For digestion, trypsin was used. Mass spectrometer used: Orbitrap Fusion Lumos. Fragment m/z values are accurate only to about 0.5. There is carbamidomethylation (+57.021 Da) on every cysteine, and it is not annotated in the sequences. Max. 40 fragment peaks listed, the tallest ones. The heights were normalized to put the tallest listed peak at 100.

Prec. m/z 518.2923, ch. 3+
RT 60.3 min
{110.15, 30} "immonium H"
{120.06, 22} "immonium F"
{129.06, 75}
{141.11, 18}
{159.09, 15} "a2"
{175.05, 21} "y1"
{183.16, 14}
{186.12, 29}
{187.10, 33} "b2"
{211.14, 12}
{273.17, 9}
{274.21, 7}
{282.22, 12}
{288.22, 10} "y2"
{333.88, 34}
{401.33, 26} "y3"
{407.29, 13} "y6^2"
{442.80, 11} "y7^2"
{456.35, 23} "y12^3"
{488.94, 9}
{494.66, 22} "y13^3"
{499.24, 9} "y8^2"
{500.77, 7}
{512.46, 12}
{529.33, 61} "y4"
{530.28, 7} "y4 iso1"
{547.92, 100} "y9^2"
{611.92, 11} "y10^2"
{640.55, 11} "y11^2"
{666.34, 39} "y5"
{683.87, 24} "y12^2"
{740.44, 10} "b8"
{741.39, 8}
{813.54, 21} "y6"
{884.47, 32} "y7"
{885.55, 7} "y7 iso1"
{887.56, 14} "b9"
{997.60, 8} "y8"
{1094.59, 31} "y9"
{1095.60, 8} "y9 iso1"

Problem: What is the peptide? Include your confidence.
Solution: ADSGKPLAFHQLIR 0.99